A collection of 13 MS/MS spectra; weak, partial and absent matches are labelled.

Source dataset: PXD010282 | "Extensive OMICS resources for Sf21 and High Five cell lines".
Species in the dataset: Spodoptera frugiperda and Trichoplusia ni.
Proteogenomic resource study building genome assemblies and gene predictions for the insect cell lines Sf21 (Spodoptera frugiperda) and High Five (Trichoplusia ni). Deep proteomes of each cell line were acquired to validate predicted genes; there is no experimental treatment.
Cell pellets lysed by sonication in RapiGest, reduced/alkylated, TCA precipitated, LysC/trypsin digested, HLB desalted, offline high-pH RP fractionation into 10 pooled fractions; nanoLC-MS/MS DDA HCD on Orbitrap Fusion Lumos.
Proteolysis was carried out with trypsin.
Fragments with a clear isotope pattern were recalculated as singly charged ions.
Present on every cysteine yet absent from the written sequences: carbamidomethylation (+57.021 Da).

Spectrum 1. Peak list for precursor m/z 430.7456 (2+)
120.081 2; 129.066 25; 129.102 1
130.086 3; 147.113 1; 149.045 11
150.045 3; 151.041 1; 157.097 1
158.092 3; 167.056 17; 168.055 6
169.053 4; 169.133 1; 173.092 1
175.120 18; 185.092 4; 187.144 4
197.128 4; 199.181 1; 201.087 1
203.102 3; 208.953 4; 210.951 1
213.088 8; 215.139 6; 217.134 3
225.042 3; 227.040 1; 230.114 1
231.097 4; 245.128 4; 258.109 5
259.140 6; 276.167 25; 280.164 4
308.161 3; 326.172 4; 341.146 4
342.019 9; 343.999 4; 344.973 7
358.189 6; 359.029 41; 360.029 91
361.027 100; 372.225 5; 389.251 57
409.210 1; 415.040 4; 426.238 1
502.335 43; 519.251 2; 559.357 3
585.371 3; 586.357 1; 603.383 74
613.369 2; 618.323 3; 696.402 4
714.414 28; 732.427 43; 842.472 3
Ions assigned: y1 (175.120), y2 (276.167), y3 (389.251), y4 (502.335), y5 (603.383), y6 (732.427), b2 (129.066), b3 (258.109), y1-17 (158.092), y2-17 (259.140), y3-17 (372.225), y5-18 (585.371), y5-17 (586.357), y6-18 (714.414), b4-18 (341.146), a3 (230.114), internal AE-28 (173.092), internal TL-28 (187.144), internal TL-18 (197.128), internal AE (201.087), internal ET-28 (203.102), internal ET-18 (213.088), internal TL (215.139), internal ET (231.097)
Sequence: GAETLLTR, 95%
Elemental formula: C36H65N11O13
Theoretical neutral mass: 859.4763 Da
Explained intensity: 50%
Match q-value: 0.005
Neutral mass: 859.477 Da

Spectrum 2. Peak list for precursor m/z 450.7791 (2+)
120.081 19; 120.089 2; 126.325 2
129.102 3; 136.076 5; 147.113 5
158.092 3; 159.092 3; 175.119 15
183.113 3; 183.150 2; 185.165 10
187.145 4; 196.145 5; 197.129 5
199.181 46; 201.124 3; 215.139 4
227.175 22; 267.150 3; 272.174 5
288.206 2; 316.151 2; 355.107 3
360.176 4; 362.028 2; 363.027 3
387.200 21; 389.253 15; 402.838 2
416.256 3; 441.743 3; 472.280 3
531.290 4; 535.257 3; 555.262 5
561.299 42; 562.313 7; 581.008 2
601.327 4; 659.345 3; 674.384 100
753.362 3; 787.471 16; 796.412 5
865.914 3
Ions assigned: y1 (175.119), y2 (288.206), y3 (389.253), y5 (561.299), y6 (674.384), y7 (787.471), b2 (227.175), y1-17 (158.092), a2 (199.181), internal TI-28 (187.145), internal TI-18 (197.129), internal TI (215.139)
Sequence: LLIGDTIR, 90%
Elemental formula: C40H73N11O12
Theoretical neutral mass: 899.5440 Da
Explained intensity: 64%
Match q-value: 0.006
Neutral mass: 899.544 Da

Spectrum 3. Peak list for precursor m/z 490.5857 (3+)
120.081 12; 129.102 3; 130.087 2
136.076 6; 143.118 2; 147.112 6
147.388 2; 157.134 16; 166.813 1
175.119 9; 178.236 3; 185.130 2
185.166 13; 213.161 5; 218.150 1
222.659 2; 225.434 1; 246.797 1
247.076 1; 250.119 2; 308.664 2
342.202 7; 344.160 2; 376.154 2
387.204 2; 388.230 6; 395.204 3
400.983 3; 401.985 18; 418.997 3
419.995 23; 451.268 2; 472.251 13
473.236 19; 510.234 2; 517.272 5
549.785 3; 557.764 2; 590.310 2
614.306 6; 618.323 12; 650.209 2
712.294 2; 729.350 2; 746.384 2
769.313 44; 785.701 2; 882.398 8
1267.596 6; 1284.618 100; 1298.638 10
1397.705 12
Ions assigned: none made
Sequence: unknown
Neutral mass: 1468.735 Da

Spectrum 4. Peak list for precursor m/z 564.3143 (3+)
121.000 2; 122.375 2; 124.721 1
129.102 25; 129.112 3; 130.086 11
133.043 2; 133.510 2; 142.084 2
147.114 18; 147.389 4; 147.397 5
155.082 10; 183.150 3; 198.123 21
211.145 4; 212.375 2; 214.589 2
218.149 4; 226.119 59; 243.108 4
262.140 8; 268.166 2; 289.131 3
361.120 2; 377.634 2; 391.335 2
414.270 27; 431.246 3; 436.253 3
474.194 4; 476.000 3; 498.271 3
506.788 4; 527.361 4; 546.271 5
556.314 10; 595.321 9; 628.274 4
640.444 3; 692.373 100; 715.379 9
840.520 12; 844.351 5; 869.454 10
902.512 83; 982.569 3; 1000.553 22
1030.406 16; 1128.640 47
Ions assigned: none made
Sequence: no reliable match
Neutral mass: 1689.921 Da

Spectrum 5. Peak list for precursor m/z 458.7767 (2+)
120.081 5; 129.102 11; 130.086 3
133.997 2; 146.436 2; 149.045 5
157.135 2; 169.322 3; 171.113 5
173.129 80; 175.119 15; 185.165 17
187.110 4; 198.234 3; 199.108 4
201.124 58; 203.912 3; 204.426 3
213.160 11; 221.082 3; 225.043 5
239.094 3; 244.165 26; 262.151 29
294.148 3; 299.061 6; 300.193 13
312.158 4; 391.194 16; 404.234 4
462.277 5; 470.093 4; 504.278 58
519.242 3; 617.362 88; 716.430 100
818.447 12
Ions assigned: y1 (175.119), y2 (262.151), y3 (391.194), y4 (504.278), y5 (617.362), y6 (716.430), b2 (201.124), b3 (300.193), a2 (173.129), internal LV-28 (185.165), internal LV (213.160)
Sequence: SLVLLESR, 95%
Elemental formula: C40H73N11O13
Theoretical neutral mass: 915.5389 Da
Explained intensity: 78%
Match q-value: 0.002
Neutral mass: 915.539 Da

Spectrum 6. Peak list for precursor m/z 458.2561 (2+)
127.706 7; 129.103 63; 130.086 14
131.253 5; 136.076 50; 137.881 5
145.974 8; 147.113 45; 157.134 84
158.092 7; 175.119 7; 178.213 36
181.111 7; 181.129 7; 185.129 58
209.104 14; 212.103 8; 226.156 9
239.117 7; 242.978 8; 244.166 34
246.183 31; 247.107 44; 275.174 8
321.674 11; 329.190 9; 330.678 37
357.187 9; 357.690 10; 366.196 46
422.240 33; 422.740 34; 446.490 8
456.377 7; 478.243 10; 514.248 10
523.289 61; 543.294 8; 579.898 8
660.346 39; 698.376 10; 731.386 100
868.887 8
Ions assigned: y1 (147.113), y3 (275.174), y4 (422.240), y5 (523.289), y6 (660.346), y6^2 (330.678), y7 (731.386), y7^2 (366.196), y8^2 (422.740), b2 (185.129), b7 (698.376), y1-18 (129.103), y1-17 (130.086), y6-18^2 (321.674), y7-18^2 (357.187), a2 (157.134), internal AH-28 (181.111), internal AH (209.104), internal HT (239.117)
Sequence: ALAHTFGAK, 99%
Elemental formula: C42H66N12O11
Theoretical neutral mass: 914.4974 Da
Explained intensity: 66%
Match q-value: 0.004
Neutral mass: 914.498 Da

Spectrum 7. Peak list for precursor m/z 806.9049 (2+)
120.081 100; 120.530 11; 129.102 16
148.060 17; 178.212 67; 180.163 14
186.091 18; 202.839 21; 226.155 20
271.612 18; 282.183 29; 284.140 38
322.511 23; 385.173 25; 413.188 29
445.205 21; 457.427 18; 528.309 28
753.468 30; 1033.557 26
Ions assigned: none made
Sequence: no reliable match
Neutral mass: 1611.795 Da

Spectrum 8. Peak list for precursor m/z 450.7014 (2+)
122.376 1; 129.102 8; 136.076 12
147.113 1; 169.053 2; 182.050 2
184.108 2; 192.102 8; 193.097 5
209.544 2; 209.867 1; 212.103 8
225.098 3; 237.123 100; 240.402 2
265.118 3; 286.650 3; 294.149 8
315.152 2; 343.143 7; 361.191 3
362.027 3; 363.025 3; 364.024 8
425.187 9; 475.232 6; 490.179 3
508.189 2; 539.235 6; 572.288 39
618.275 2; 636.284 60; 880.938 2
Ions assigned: y1 (147.113), y2 (294.149), y3 (425.187), y4 (539.235), y5 (636.284), b2 (265.118), y1-18 (129.102), y3-64 (361.191), y4-64 (475.232), y5-64 (572.288), a2 (237.123), internal PN-28 (184.108), internal PN (212.103), internal PNM (343.143), internal PNMM[Oxidation] (490.179), immonium Y (136.076)
Sequence: TYPNMM[Oxidation]K, 85%
Elemental formula: C38H61N9O12S2
Theoretical neutral mass: 899.3881 Da
Explained intensity: 85%
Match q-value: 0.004
Neutral mass: 899.388 Da

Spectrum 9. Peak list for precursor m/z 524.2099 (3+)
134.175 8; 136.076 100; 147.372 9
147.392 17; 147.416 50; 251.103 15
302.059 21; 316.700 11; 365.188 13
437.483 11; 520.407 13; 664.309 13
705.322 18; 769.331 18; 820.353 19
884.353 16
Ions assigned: none made
Sequence: no reliable match
Neutral mass: 1569.608 Da

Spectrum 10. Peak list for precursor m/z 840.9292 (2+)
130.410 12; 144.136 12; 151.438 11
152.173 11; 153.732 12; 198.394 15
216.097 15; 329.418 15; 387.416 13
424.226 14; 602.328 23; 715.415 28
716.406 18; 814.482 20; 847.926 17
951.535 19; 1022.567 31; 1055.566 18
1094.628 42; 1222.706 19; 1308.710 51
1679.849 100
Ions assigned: y5 (602.328), y6 (715.415), y7 (814.482), y8 (951.535), y9 (1022.567), y13 (1308.710), a2 (216.097), p (1679.849)
Sequence: NEQSGAAAHVLAENIR at M+1, 90%
Elemental formula: C69H114N24O25
Theoretical neutral mass: 1678.8387 Da
Explained intensity: 56%
Neutral mass: 1679.844 Da (M+1 peak)

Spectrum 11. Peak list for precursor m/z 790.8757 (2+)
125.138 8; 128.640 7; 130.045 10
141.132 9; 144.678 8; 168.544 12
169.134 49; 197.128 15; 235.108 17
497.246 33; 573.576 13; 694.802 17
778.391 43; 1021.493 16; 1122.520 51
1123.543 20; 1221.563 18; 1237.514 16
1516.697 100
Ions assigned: y7 (778.391), y9 (1021.493), y10 (1122.520), a2 (235.108)
Sequence: DFPVTNESSIESQK, 60%
Neutral mass: 1579.737 Da

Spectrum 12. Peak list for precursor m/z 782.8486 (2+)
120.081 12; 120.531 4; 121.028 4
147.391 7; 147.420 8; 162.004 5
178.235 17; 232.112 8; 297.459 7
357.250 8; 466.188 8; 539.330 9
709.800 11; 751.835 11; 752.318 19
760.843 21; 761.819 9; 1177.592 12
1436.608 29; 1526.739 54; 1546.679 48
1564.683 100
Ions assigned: none made
Sequence: no confident match
Neutral mass: 1563.683 Da

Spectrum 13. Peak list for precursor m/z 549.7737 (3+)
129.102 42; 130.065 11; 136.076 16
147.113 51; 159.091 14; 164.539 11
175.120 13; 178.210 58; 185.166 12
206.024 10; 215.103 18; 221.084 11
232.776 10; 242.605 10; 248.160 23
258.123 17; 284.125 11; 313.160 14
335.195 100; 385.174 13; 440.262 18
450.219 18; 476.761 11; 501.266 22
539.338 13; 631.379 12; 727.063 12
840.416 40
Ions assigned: none made
Sequence: no confident match
Neutral mass: 1646.299 Da